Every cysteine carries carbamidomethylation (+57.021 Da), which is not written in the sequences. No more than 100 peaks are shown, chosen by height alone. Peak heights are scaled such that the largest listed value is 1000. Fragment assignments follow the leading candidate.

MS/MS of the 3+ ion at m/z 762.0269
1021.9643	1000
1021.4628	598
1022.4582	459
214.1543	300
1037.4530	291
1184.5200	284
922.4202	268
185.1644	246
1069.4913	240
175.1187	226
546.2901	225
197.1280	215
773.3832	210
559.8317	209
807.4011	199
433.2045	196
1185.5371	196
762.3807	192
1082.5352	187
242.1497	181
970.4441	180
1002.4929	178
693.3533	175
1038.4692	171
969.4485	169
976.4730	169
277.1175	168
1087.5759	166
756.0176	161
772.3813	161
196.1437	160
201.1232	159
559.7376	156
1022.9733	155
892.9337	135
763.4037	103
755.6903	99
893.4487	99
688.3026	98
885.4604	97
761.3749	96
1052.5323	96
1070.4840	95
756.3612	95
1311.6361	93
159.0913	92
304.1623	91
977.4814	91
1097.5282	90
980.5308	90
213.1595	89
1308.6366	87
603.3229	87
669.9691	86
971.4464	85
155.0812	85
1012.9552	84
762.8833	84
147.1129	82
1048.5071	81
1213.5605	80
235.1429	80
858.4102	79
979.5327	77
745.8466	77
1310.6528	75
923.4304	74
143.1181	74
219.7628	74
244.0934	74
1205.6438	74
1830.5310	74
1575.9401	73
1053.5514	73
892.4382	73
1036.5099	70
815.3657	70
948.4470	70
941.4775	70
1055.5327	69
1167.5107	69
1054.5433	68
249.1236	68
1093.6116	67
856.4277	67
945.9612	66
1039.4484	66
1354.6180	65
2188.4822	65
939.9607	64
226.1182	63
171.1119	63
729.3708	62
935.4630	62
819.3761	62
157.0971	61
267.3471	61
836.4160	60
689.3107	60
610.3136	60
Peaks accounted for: 175.1187 -> y1, 214.1543 -> a2, 242.1497 -> b2, 304.1623 -> y2, 433.2045 -> y3, 546.2901 -> y4, 688.3026 -> int. PFRGDD, 689.3107 -> int. PFRGDD isotope, 693.3533 -> y5, 755.6903 -> precursor-18^3, 756.0176 -> precursor-17^3, 807.4011 -> y6, 922.4202 -> y7, 923.4304 -> y7 isotope, 969.4485 -> b9-17, 970.4441 -> b9-17 isotope, 971.4464 -> b9-17 2nd isotope, 1012.9552 -> y17-17^2, 1021.4628 -> y17^2, 1021.9643 -> y17^2 isotope, 1022.4582 -> y17^2 2nd isotope, 1037.4530 -> y8, 1069.4913 -> y18-17^2, 1082.5352 -> b10-17, 1167.5107 -> y9-17, 1184.5200 -> y9, 1354.6180 -> y11
ID: QLPFRGDDGIFDDNFIEER selected as M+1
Certainty: 0.90
Elemental formula: C101H147N27O34; Monoisotopic mass: 2282.0604 Da; Matched intensity: 45%; Source protein: Sorting nexin-3 (SNX3, O60493); Organism: Homo sapiens; Measured neutral mass: 2283.059 Da (M+1 peak); Stretches of unproven order: Q1-L2, P3-D8, G9-I10

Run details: Organism(s): Homo sapiens. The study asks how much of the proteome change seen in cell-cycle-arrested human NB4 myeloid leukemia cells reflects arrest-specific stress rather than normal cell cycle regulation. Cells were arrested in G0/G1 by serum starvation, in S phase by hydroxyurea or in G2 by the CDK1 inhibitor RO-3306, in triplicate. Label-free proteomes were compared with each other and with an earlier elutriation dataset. Conditions of this sample: strain: NB4; material: cells; medium: RPMI-1640; method: label-free nanoLC-MS/MS, Q Exactive, Top10 HCD. Digestion of the proteins employed trypsin. These are HCD spectra.